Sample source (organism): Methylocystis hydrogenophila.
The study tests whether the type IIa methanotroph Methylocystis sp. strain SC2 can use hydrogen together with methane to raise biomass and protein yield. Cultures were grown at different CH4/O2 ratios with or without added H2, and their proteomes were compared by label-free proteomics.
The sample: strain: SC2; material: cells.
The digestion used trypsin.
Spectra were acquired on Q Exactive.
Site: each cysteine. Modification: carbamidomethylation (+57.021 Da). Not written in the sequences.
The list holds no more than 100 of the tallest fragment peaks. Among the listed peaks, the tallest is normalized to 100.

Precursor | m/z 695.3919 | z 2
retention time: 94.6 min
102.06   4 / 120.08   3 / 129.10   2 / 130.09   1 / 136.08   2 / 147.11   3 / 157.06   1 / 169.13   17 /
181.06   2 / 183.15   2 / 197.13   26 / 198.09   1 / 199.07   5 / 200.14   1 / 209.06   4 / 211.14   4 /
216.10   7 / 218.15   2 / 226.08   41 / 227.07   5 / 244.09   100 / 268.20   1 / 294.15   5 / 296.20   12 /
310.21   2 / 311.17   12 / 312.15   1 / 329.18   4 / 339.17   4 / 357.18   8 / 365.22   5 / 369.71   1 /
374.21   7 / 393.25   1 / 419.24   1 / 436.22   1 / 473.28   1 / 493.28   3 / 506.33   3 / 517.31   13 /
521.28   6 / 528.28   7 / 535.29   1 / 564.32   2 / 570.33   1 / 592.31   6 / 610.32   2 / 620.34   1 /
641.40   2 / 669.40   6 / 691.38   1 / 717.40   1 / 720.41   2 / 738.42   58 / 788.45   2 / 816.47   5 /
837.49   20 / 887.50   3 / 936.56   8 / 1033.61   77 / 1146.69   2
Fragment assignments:
- 147.11: y1
- 218.15: y2
- 365.22: y3
- 528.28: y4
- 738.42: y6
- 369.71: y6 2+
- 837.49: y7
- 419.24: y7 2+
- 936.56: y8
- 1033.61: y9
- 517.31: y9 2+
- 1146.69: y10
- 244.09: b2
- 357.18: b3
- 129.10: y1-H2O
- 130.09: y1-NH3
- 200.14: y2-H2O
- 226.08: b2-H2O
- 227.07: b2-NH3
- 339.17: b3-H2O
- 436.22: b4-H2O
- 535.29: b5-H2O
- 102.06: a1
- 216.10: a2
- 329.18: a3
- 169.13: internal-PV-CO
- 183.15: internal-IP-CO
- 197.13: internal-PV
- 211.14: internal-IP
- 296.20: internal-PVV
- 310.21: internal-IPV
- 374.21: internal-PLY
- 393.25: internal-PVVP
- 473.28: internal-VPLY
- 506.33: internal-PVVPL
- 521.28: internal-PLYF
- 592.31: internal-PLYFA
- 669.40: internal-PVVPLY
- 120.08: imm(F)
- 136.08: imm(Y)
Sequence: ENIPVVPLYFAK
Chance of being right: 0.99
Modified residues: none
Theoretical neutral mass: 1388.7704 Da
Precursor error: -0.8 ppm
Share of listed intensity explained: 89%
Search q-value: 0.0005
Protein: Sulfate adenylyltransferase subunit 2 (cysD, A0ABX6ELT8)
Measured neutral mass: 1388.769 Da
Stretches of unproven order: E1-N2, P7-L8